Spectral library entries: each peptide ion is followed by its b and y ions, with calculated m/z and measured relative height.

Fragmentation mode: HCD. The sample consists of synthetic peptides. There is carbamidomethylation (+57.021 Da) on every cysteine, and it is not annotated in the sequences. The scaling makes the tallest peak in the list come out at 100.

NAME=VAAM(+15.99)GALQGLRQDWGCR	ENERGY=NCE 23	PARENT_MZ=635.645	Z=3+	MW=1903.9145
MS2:
903.430	30 y16++
867.912	91 y15++
832.393	46 y14++
758.875	100 y13++
758.387	2 b8
730.365	14 y12++
694.846	23 y11++
664.343	5 b13++
638.304	16 y10++
578.250	12 y4
574.275	14 y9++
542.800	5 b11++
517.244	2 b6
489.222	7 y7++
389.185	14 b4
242.150	21 b3
171.113	33 b2

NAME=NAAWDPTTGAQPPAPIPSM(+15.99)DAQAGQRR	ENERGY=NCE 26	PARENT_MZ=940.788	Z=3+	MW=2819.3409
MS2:
1318.138	9 y25++
1282.619	21 y24++
1189.579	33 y23++
1132.066	100 y22++
1113.496	4 b11
1083.540	4 y21++
1033.016	8 y20++
985.437	2 b10
982.492	19 y19++
953.981	6 y18++
918.463	10 y17++
857.379	4 b8
854.433	67 y16++
805.907	6 y15++
786.433	9 y7
757.381	2 y14++
721.862	7 y13++
616.794	20 y11++
558.231	10 b5
443.204	6 b4
393.720	2 y7++
257.124	34 b3
186.087	31 b2
175.119	5 y1

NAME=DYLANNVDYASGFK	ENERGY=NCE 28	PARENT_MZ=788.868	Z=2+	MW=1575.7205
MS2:
1298.638	12 y12
1185.553	72 y11
1114.516	61 y10
1000.473	30 y9
886.430	25 y8
790.373	4 b7
787.362	53 y7
691.305	3 b6
672.335	17 y6
649.822	7 y12++
593.280	2 y11++
577.262	2 b5
557.762	4 y10++
509.272	15 y5
463.219	13 b4
438.235	18 y4
392.182	53 b3
351.203	9 y3
294.181	3 y2
279.098	100 b2
147.113	7 y1

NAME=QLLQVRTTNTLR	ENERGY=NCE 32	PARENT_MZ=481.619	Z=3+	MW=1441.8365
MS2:
705.389	7 y6
657.896	17 y11++
604.341	4 y5
601.354	100 y10++
544.812	68 y9++
503.294	6 y4
480.783	39 y8++
431.249	14 y7++
389.251	3 y3
355.234	2 b3
242.150	8 b2
175.119	13 y1

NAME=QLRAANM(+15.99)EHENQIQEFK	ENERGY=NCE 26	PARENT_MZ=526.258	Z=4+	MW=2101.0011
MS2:
906.468	4 y7
840.400	2 b14++
792.425	4 y6
781.849	4 y12++
776.370	8 b13++
724.827	4 y11++
719.828	76 b12++
658.655	14 y16+++
655.799	51 b11++
651.310	2 y10++
620.960	10 y15+++
598.777	4 b10++
551.282	100 y4
540.325	4 b5
534.256	47 b9++
480.221	12 b12+++
437.535	8 b11+++
423.224	14 y3
332.687	6 y5++
294.181	33 y2
276.145	2 y4++
242.150	2 b2
147.113	10 y1